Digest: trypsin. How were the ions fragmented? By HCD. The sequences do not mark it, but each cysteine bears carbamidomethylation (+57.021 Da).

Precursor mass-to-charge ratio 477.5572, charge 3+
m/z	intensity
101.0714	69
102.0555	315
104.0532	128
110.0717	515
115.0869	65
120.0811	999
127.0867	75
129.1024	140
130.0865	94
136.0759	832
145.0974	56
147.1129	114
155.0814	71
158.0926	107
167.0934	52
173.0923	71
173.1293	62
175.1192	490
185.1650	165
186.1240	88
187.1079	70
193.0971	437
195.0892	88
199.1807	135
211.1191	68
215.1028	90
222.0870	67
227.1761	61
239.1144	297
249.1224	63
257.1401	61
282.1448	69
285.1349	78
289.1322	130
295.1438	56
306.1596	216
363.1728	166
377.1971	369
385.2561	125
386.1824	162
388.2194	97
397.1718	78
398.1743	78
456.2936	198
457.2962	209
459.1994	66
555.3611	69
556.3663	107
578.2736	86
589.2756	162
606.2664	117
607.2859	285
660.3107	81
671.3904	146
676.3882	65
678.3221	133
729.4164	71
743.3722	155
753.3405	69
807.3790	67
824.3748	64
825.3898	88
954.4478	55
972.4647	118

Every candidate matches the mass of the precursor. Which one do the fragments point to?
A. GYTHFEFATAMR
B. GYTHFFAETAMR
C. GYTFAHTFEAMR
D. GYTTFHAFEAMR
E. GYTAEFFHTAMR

B
How many b and y ions does each candidate match? 7 for A, 11 for B, 3 for C, 3 for D and 3 for E.

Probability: 99%
Interpreted peaks:
102.0555 immonium E
104.0532 immonium M
110.0717 immonium H
120.0811 immonium F
136.0759 immonium Y
145.0974 int TA-28
155.0814 int TA-18
158.0926 y1-17
173.0923 int TA
175.1192 y1
193.0971 a2
211.1191 int TH-28
239.1144 int TH
257.1401 int HF-28
285.1349 int HF
289.1322 y2-17
295.1438 y5-18^2
306.1596 y2
377.1971 y3
386.1824 int THF
459.1994 b4
578.2736 a5
589.2756 y5-18
606.2664 b5
607.2859 y5
660.3107 y6-18
678.3221 y6
753.3405 b6
807.3790 y7-18
824.3748 b7
825.3898 y7
954.4478 y8-18
972.4647 y8